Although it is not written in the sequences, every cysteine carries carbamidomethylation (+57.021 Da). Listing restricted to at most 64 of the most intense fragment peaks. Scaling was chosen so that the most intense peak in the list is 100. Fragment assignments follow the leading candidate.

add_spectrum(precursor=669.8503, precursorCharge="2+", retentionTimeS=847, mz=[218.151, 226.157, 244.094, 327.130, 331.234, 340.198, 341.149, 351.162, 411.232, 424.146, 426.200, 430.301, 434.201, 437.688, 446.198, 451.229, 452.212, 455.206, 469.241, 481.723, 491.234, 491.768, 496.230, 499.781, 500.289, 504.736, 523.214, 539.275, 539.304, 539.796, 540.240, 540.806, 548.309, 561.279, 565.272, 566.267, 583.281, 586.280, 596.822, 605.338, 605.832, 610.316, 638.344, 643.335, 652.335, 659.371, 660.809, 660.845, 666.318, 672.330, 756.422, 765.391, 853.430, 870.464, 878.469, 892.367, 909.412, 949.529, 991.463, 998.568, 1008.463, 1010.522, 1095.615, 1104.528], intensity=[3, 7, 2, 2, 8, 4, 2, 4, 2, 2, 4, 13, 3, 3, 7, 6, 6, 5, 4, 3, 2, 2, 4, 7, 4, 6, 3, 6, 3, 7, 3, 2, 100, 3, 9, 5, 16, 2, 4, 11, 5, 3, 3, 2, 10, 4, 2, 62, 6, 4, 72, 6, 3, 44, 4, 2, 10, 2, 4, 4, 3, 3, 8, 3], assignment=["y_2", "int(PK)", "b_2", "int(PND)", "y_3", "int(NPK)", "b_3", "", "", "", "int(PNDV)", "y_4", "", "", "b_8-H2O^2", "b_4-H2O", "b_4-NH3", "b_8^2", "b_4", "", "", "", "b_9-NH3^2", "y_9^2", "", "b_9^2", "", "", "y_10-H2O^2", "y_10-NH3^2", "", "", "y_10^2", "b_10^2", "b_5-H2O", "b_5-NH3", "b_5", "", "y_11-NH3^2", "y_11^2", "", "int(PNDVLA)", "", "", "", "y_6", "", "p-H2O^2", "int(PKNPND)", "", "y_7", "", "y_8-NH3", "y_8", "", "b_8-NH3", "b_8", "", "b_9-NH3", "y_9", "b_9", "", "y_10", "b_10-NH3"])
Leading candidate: ENPKNPNDVLAK (firm, 99%)
Modified residues: none
Calculated mass: 1337.6939 Da
Intensity explained: 85%
Cleavages seen: 9 of 11
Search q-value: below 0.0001
Neutral mass: 1337.686 Da
Stretches of unproven order: N7-D8, A11-K12

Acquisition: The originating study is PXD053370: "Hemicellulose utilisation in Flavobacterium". The specimen is from Flavobacterium sp. F52. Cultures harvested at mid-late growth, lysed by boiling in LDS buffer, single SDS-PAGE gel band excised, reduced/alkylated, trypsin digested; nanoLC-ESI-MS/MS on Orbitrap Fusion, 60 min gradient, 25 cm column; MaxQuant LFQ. Sample conditions: strain: DSM2064 (UW101); material: whole cells; medium: minimal A medium with xyloglucan. Proteolysis was carried out with trypsin. Acquisition was done on Orbitrap Fusion.